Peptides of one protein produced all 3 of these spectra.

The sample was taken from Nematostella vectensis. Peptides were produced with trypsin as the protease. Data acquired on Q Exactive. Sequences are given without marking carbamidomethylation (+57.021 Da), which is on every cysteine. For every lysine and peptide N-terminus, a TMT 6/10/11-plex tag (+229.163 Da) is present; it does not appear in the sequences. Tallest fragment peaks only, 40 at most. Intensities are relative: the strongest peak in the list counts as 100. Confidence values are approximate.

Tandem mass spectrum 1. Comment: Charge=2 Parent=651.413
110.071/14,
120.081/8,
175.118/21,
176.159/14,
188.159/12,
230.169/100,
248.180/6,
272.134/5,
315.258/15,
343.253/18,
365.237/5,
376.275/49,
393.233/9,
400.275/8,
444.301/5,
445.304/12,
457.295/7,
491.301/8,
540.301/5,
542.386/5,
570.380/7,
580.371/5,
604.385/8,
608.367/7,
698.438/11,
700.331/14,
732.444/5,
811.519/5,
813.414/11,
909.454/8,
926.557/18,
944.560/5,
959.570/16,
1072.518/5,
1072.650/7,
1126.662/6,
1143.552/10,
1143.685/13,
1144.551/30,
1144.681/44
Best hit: LGGLQLDK
Assignment confidence: 99%
Matched peaks: 230.169 cleaved tag | 376.275 y1 | 343.253 b1 | 959.570 y7 | 315.258 a1 | 698.438 b5 | 491.301 y2 | 400.275 b2 | 604.385 y3 | 570.380 b4 | 457.295 b3 | 542.386 a4 | 811.519 b6 | 732.444 y4

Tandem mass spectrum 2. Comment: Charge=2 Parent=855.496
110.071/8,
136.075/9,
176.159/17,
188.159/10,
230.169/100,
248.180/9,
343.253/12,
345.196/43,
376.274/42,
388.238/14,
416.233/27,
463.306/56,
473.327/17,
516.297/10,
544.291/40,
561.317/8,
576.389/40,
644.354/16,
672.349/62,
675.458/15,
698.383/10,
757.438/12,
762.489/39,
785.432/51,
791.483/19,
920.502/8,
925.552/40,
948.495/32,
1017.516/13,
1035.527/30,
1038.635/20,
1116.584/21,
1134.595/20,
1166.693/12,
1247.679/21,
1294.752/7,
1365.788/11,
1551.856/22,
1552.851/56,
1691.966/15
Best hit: DAQQLYSVISK
Assignment confidence: 99%
Matched peaks: 230.169 cleaved tag | 672.349 b4 | 463.306 y2 | 785.432 b5 | 345.196 b1 | 376.274 y1 | 576.389 y3 | 925.552 y6 | 544.291 b3 | 762.489 y5 | 948.495 b6 | 1035.527 b7 | 416.233 b2 | 1116.584 b8-18 | 1247.679 b9 | 1134.595 b8 | 1038.635 y7 | 644.354 a4 | 675.458 y4 | 388.238 a2 | 1017.516 b7-18 | 757.438 a5 | 1166.693 y8 | 1365.788 y10 | 516.297 a3 | 136.075 imm. Y | 920.502 a6 | 1294.752 y9

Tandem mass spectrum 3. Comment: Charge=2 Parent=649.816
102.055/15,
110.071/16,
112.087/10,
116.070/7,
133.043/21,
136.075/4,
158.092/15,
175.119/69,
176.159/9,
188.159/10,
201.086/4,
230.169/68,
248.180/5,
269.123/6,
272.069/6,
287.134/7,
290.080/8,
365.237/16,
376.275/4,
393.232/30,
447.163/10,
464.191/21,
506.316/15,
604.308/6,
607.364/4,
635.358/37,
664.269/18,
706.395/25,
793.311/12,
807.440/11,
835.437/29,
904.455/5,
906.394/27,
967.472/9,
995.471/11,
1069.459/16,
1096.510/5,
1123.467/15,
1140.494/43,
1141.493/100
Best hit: YLEAECER
Assignment confidence: 99%
Matched peaks: 175.119 y1 | 230.169 cleaved tag | 635.358 b3 | 393.232 b1 | 835.437 b5 | 906.394 y7 | 706.395 b4 | 464.191 y3 | 133.043 imm. C(cam) | 664.269 y5 | 365.237 a1 | 158.092 y1-17 | 506.316 b2 | 102.055 imm. E | 793.311 y6 | 995.471 b6 | 807.440 a5 | 112.087 imm. R-17 | 447.163 y3-17 | 967.472 a6 | 290.080 internal-EC | 287.134 y2-17 | 272.069 internal-EC-18 | 607.364 a3 | 201.086 internal-EA | 136.075 imm. Y

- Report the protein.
  Conserved oligomeric Golgi complex subunit 4 (NEMVEDRAFT_v1g161387, A7RPW3).

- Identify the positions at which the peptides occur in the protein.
  DAQQLYSVISK (64-74), YLEAECER (531-538), LGGLQLDK (663-670).

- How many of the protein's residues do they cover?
  27 of 749 residues covered (4%).